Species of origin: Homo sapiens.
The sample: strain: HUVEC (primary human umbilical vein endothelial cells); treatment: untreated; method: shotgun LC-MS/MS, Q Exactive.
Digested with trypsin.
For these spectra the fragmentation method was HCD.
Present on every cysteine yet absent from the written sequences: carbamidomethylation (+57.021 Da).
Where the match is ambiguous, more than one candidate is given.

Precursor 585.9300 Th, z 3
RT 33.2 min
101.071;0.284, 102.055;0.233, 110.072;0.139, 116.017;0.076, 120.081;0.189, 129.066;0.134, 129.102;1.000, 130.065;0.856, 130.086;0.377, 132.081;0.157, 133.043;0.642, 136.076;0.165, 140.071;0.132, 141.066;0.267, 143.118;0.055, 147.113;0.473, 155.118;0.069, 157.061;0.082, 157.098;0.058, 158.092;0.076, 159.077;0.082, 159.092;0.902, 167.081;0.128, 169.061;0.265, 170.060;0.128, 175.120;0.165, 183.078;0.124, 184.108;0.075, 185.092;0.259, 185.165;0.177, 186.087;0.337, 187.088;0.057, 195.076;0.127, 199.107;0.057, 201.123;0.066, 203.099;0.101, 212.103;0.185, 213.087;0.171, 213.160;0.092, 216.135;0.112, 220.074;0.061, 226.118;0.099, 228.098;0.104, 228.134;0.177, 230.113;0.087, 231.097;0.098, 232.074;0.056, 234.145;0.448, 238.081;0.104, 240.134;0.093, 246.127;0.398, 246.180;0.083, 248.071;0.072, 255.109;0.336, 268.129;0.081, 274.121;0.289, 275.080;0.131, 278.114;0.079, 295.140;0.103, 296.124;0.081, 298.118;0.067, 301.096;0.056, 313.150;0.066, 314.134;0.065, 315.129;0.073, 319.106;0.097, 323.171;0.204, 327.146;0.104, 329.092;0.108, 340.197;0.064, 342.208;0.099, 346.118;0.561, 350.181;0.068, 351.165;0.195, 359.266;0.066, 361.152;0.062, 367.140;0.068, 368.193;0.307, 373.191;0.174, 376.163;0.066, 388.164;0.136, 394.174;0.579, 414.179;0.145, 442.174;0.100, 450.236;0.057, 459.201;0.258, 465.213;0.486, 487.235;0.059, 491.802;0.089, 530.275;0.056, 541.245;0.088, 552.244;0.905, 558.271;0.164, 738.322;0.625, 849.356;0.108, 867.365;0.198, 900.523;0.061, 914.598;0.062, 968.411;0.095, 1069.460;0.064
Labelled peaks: immonium E 102.055, y1-H2O 129.102, y1-NH3 130.086, immonium C(cam) 133.043, y1 147.113, a2 158.092, immonium W 159.092, b2-NH3 169.061, b2 186.087, b2 M+1 187.088, y2-H2O 216.135, y2 234.145, internal SAC-H2O 301.096, internal SAC 319.106, b3-NH3 329.092, b3 346.118, y6-NH3++ 361.152, internal CLV 373.191, y3-H2O 376.163, internal NCL 388.164, y3 394.174, b4-NH3 442.174, b4 459.201, y4 465.213, internal NCLV 487.235, a5 530.275, b5-NH3 541.245, y5 552.244, b5 558.271, y6 738.322, y7-H2O 849.356, y7 867.365, y8 968.411, y9 1069.460
Candidate peptides:
1) ANCLVQ(deam)TTEWSACSK | leaning
2) ANCLVQTTEWSACSK isolated at M+1 | doubtful
Precursor neutral mass: 1754.768 Da